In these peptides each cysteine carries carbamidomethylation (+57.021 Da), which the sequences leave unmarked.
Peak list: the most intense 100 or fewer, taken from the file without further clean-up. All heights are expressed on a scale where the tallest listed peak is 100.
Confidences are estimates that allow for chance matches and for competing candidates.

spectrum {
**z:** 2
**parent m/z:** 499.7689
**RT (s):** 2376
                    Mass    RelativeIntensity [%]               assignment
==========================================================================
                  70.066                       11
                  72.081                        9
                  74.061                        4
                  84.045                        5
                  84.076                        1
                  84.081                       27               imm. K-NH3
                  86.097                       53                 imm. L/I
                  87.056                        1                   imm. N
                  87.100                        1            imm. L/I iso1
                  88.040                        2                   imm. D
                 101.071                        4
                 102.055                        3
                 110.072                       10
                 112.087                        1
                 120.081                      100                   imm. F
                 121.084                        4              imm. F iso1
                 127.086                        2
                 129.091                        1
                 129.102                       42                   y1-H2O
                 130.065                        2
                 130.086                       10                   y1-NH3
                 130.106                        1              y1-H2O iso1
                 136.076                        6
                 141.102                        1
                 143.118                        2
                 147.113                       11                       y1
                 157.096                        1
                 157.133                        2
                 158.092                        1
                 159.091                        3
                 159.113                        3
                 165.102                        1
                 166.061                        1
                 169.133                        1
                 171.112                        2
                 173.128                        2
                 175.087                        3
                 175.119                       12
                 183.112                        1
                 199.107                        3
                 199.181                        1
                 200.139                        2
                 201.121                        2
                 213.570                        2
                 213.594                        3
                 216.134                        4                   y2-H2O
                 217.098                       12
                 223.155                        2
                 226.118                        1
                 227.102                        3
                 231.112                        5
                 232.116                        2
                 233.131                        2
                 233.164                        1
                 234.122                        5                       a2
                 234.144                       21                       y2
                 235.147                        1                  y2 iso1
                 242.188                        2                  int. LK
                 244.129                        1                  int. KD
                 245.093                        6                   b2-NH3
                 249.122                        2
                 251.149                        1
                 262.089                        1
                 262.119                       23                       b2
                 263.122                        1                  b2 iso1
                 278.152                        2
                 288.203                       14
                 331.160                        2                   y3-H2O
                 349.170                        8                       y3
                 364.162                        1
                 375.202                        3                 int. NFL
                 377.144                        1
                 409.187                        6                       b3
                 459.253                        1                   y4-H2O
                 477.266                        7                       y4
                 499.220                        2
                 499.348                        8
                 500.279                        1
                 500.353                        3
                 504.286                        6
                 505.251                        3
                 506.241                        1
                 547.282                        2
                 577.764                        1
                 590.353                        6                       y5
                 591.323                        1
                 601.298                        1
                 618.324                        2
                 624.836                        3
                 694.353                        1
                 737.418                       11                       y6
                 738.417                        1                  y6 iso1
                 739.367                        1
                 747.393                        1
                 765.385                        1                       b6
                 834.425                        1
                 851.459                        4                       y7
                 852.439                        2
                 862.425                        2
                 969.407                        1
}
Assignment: FNFLKDSK 99%
Modified residues: none
Molecular formula: C47H71N11O13
Theoretical neutral mass: 997.5233 Da
Error: -0.0 ppm
Share of listed intensity explained: 65%
Cleavages seen: 7 of 7
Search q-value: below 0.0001
Source protein: threonine--tRNA ligase (DPMN_048285, A0A9D4DAY6)
Order taken from the database: none

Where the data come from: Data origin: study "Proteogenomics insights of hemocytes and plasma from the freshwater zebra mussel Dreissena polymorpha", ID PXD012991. Sample source (organism): Dreissena polymorpha. The proteins were cleaved with trypsin. Instrument | Q Exactive.